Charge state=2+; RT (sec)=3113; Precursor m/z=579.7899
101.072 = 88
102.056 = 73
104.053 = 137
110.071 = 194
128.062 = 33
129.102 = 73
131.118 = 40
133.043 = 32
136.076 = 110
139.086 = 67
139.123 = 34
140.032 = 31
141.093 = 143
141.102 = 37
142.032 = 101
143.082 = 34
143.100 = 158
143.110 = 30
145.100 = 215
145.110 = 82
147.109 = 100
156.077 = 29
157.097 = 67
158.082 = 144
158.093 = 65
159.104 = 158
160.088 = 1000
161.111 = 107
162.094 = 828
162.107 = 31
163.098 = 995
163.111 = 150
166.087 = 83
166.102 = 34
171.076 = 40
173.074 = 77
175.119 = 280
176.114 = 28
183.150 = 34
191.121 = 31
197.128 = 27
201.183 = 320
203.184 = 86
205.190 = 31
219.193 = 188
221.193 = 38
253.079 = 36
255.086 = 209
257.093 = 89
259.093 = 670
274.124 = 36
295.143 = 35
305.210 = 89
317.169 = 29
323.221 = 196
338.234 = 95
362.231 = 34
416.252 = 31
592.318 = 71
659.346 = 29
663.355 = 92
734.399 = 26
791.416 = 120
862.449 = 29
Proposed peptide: (itraq8)-GTEAAGAMF
How sure: highly likely
Modified residues: an iTRAQ 8-plex tag on the N-terminus; Elemental formula: C43[13C]7H79N12[15N]O16S; Monoisotopic mass: 1157.5694 Da; Precursor error: -3.6 ppm; Share of listed intensity explained: 9%; From protein: Alpha-1-antitrypsin (SERPINA1, P01009); Residues: 368-376; Measured neutral mass: 1157.565 Da; Cleavage: one end was not made by the enzyme; Order not fixed by the main ion series: T2-E3
Marked peaks:
mz,ion
166.09,y1
362.23,b1
592.32,b3
663.36,b4
734.40,b5
791.42,b6
862.45,b7
102.06,immonium E
104.05,immonium M
305.21,whole tag

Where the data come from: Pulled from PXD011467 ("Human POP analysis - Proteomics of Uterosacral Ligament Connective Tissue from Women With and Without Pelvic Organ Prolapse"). Sample source (organism): Homo sapiens. Cleaved with trypsin. Data acquired on Q Exactive.